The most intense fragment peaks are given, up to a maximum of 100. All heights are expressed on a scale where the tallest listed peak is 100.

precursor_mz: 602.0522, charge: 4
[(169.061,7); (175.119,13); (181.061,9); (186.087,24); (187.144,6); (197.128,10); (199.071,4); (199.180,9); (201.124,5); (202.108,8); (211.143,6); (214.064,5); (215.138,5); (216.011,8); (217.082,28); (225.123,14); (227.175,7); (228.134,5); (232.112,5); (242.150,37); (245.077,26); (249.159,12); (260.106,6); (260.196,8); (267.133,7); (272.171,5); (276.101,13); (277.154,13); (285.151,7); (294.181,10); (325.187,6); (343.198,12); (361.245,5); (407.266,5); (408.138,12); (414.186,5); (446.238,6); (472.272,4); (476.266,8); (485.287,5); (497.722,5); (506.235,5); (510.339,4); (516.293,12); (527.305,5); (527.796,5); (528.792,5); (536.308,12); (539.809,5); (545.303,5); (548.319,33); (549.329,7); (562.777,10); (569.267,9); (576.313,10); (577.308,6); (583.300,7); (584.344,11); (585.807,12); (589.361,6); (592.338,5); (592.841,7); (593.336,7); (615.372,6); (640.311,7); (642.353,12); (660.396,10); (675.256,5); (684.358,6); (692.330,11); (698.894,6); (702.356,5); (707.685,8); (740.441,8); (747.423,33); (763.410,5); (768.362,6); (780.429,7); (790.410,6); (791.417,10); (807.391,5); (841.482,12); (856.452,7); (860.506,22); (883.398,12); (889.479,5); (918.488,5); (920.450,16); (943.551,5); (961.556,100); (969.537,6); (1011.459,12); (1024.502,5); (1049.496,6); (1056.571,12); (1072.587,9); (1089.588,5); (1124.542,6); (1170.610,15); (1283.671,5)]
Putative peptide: GQVPPLVTTEC(cam)VIQDQGHSSPR
How sure: very strong
PTMs: carbamidomethylation on C11
Elemental formula: C101H165N31O35S
Monoisotopic mass: 2404.1805 Da
Bond coverage: 13 of 21
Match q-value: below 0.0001
Residues whose order the peaks leave open: G1-Q2, P4-L6, V7-E10, C11-V12
Annotated peaks: 169.06 is b2-NH3, 175.12 is y1, 186.09 is b2, 272.17 is y2, 285.15 is b3, 446.24 is y4, 497.72 is y9-NH3^2, 506.24 is y9^2, 562.78 is y10^2, 583.30 is y5, 592.34 is b6, 640.31 is y6, 692.33 is y12^2, 707.69 is y19^3, 768.36 is y7, 883.40 is y8, 1011.46 is y9, 1124.54 is y10
Probable second peptide in the scan: IQTLSAIDTIK (2+), giving 242.15 is b2, 260.20 is y2, 343.20 is b3, 361.25 is y3, 660.40 is y6, 747.42 is y7, 860.51 is y8, 961.56 is y9

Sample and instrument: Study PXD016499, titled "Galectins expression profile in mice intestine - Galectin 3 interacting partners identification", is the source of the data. Source species: Mus musculus. The sample: strain: C57BL/6; material: jejunum enterocytes. Proteolysis: trypsin. Peptides were fragmented with HCD.